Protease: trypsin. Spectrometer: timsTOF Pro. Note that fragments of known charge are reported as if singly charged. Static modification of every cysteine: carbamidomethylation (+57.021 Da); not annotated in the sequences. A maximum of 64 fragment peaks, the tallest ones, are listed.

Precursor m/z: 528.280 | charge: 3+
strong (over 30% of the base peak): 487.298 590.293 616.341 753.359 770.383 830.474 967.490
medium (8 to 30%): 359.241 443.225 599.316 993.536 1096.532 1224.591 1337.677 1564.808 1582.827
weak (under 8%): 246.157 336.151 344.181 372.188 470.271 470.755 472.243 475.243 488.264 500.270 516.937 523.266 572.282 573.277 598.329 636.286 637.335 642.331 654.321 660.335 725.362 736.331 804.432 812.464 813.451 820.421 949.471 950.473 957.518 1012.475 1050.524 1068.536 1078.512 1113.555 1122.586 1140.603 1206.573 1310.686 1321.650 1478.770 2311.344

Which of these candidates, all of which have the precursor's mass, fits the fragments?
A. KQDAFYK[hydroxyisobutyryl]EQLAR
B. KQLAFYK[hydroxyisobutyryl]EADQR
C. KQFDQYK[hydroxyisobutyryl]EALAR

A fits best. Match counts for b and y ions: 15 for A, 0 for B and 5 for C.

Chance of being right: 0.90
Explained peaks:
246.157 → y2+
344.181 → int(K[hydroxyisobutyryl]E)
359.241 → y3+
372.188 → b3+
443.225 → b4+
470.271 → y4-NH3+
472.243 → int(K[hydroxyisobutyryl]EQ)
475.243 → b7-H2O++
487.298 → y4+
488.264 → y7-H2O++
572.282 → b5-H2O+
590.293 → b5+
598.329 → y5-H2O+
599.316 → y5-NH3+
616.341 → y5+
660.335 → b10-H2O++
725.362 → a6+
736.331 → b6-NH3+
753.359 → b6+
812.464 → y6-H2O+
813.451 → y6-NH3+
830.474 → y6+
949.471 → b7-H2O+
967.490 → b7+
993.536 → y7+
1068.536 → a8+
1078.512 → b8-H2O+
1096.532 → b8+
1122.586 → y8-H2O+
1140.603 → y8+
1206.573 → b9-H2O+
1224.591 → b9+
1337.677 → b10+
1582.827 → prec+